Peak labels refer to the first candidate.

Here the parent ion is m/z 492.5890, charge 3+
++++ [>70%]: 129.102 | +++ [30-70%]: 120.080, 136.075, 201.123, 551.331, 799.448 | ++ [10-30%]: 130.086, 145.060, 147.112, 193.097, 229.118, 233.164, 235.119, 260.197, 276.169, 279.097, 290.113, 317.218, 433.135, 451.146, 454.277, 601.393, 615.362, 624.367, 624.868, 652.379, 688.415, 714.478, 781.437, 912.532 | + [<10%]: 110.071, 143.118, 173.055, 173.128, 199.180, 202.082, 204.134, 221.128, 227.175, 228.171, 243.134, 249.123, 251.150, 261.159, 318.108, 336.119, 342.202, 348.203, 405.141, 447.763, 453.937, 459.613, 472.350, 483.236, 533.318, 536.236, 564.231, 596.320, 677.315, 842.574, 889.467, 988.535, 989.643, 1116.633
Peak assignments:
| m/z | ion |
|---|---|
| 147.112 | y1+ |
| 204.134 | y2+ |
| 317.218 | y3+ |
| 454.277 | y4+ |
| 551.331 | y5+ |
| 276.169 | y5++ |
| 652.379 | y6+ |
| 799.448 | y7+ |
| 912.532 | y8+ |
| 173.055 | b2+ |
| 336.119 | b3+ |
| 451.146 | b4+ |
| 564.231 | b5+ |
| 677.315 | b6+ |
| 129.102 | y1-H2O+ |
| 130.086 | y1-NH3+ |
| 781.437 | y7-H2O+ |
| 447.763 | y8-H2O++ |
| 318.108 | b3-H2O+ |
| 433.135 | b4-H2O+ |
| 145.060 | a2+ |
| 536.236 | a5+ |
| 199.180 | IL-CO internal |
| 201.123 | DI-CO internal |
| 221.128 | FT-CO internal |
| 227.175 | IL internal |
| 229.118 | DI internal |
| 233.164 | LF-CO internal |
| 235.119 | PH internal |
| 249.123 | FT internal |
| 251.150 | HI internal |
| 261.159 | LF internal |
| 279.097 | YD internal |
| 342.202 | DIL internal |
| 348.203 | PHI internal |
| 483.236 | FTPH internal |
| 110.071 | Imm-H |
| 120.080 | Imm-F |
| 136.075 | Imm-Y |
Peptide: N(deam)GYDILFTPHIGK
Conf.: confident
Competing matches: nothing close
Calculated monoisotopic mass: 1474.7456 Da
Share of listed intensity explained: 75%
Backbone bonds with an ion: 11 of 12
Residues whose order the peaks leave open: N1-G2

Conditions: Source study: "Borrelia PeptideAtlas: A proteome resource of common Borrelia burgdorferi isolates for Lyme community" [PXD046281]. Organism: Borreliella burgdorferi.